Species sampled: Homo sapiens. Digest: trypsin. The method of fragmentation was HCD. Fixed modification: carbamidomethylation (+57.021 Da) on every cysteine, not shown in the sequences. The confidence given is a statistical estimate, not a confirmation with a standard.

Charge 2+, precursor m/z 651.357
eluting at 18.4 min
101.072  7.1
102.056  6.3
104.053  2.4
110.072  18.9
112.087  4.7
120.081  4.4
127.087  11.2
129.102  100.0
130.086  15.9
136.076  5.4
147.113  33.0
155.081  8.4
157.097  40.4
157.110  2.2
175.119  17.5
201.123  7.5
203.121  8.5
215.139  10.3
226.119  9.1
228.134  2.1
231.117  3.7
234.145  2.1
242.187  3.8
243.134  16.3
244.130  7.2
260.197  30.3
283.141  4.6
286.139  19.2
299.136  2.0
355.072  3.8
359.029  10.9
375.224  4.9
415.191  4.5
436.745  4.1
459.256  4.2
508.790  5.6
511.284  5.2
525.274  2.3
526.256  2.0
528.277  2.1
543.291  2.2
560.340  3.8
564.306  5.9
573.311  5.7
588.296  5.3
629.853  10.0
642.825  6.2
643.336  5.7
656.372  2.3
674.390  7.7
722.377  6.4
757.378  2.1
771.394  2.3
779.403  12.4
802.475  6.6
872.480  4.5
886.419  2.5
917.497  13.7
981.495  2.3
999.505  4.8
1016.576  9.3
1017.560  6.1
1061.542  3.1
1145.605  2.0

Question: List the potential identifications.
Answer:
- [+43.0058]-IEVDKNGKDLK (0.99)

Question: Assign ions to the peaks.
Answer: {"imm. E": 102.056, "a1": 129.102, "y1-NH3": 130.086, "y1": 147.113, "b1": 157.097, "y2-H2O": 242.187, "int DK": 244.130, "y2": 260.197, "b2": 286.139, "y3": 375.224, "int DKNG": 415.191, "y8++": 459.256, "y9++": 508.790, "y5": 560.340, "y10-H2O++": 564.306, "y10++": 573.311, "y6-H2O": 656.372, "y7": 802.475, "y8": 917.497, "y9": 1016.576, "y10": 1145.605}